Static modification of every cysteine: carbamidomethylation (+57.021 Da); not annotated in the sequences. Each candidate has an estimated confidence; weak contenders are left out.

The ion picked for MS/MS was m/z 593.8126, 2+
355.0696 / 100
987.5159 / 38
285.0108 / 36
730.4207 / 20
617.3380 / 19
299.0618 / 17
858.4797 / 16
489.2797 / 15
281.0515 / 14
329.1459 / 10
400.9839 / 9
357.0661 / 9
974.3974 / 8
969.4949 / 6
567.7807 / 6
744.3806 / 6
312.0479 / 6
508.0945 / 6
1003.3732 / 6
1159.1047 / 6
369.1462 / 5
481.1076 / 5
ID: AQEQLQSAVGR
Confidence: 0.99
PTMs: none | Calculated mass: 1185.6102 Da | Precursor error: +0.4 ppm | Explained intensity: 33% | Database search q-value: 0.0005 | Precursor neutral mass: 1185.611 Da | Order not shown by the fragments: A1-Q2, S7-R11
Fragment matches: 489.2797 -> y5, 617.3380 -> y6, 730.4207 -> y7, 858.4797 -> y8, 987.5159 -> y9, 329.1459 -> b3

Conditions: Protease used: trypsin. The mass spectrometer was Orbitrap Exploris 480.